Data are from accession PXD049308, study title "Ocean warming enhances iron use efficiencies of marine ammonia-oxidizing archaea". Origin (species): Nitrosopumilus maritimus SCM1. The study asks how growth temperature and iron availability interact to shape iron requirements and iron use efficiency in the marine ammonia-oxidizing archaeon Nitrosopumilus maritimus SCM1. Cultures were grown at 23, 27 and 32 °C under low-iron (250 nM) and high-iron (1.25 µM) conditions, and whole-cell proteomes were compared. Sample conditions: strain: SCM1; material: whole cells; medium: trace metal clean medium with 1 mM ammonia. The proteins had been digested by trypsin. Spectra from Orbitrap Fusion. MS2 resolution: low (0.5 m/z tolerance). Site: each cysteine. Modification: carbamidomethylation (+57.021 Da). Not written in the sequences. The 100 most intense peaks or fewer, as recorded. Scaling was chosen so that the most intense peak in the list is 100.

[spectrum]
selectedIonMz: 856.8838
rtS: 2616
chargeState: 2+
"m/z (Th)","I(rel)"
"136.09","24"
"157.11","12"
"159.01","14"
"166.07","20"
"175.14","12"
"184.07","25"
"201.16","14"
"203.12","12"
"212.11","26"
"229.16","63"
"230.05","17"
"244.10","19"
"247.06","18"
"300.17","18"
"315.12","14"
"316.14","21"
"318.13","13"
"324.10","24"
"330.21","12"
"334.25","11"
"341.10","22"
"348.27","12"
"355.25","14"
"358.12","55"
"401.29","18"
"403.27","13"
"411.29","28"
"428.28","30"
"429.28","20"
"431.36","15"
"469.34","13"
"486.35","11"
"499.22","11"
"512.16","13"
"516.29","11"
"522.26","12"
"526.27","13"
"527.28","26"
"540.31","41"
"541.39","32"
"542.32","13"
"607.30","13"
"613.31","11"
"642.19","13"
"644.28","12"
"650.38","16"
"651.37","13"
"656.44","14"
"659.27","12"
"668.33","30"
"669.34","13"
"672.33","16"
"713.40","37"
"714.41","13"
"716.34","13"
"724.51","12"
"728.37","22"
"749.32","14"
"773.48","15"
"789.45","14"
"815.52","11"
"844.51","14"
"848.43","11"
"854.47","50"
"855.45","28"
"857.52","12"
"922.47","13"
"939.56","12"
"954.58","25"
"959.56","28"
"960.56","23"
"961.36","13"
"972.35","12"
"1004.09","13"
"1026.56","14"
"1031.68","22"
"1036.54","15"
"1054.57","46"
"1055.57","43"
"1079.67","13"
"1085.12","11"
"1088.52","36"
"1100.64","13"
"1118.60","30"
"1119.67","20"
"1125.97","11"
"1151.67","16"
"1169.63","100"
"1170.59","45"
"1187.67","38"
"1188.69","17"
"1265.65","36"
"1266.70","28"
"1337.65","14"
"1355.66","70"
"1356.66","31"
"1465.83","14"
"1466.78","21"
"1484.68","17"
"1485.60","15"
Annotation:
  411.29 y(3) +YTK
  540.31 y(4) +E
  668.33 y(5) +Q
  854.47 y(6) +W
  1054.57 y(8) +SL
  1169.63 y(9) +D
  1355.66 y(10) +W
  1484.68 y(11) +E
  229.16 b(2) +NN
  358.12 b(3) +E
  659.27 b(5) +WD
  522.26 y(4)-H2O
  650.38 y(5)-H2O
  1036.54 y(8)-H2O
  1337.65 y(10)-H2O
  212.11 b(2)-NH3
  341.10 b(3)-NH3
  526.27 b(4)-H2O
  527.28 b(4)-NH3
  642.19 b(5)-NH3
  728.37 b(6)-H2O
  201.16 a(2)
  330.21 a(3)
  516.29 a(4)
  136.09 imm Y
  159.01 imm W
  669.34 y(5) isotope
  855.45 y(6) isotope
  1170.59 y(9) isotope
  1356.66 y(10) isotope
  1485.60 y(11) isotope
Peptide: NNEWDSLWQEYTK
Estimated probability: 99%
Could also be: none found
Mods: none | Formula: C77H105N19O26 | Explained intensity: 42% | Backbone bonds with an ion: 8 of 12 | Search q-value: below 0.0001 | From protein: Uncharacterized protein (Nmar_1595, A9A613) | Position in protein: 7-19 | Taxon: Nitrosopumilus maritimus